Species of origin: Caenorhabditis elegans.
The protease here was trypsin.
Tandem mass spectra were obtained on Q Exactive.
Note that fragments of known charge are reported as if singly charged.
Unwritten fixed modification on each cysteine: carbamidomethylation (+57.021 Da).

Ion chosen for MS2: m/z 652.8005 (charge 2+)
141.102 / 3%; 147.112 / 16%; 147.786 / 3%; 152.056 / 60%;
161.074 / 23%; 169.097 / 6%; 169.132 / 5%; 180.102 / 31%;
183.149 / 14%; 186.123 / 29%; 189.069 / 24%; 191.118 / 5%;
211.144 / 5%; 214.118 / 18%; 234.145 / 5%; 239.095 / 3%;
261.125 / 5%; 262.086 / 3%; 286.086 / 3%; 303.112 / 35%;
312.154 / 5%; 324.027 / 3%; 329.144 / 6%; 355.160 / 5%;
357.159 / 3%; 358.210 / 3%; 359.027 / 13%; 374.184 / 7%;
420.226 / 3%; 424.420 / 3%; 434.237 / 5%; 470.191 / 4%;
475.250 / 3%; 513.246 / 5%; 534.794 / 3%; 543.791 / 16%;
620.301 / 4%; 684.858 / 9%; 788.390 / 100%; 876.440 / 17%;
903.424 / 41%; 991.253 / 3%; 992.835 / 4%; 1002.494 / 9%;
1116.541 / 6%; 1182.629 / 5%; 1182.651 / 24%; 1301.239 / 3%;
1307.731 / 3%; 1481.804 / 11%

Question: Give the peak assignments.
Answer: y1 +K (147.112), y3 +WT (434.237), y5 +AD (620.301), y7 +PA (788.390), y8 +D (903.424), y9 +V (1002.494), y10 +N (1116.541), b2 +GM (189.069), b3 +N (303.112), b3-NH3 (286.086), a2 (161.074), internal-PA-CO (141.102), internal-PA (169.097), internal-NV-CO (186.123), internal-NV (214.118), internal-VDP (312.154), internal-NVD (329.144), internal-DPAA (355.160)

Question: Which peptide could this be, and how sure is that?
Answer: GMNVDPAADWTK [99%]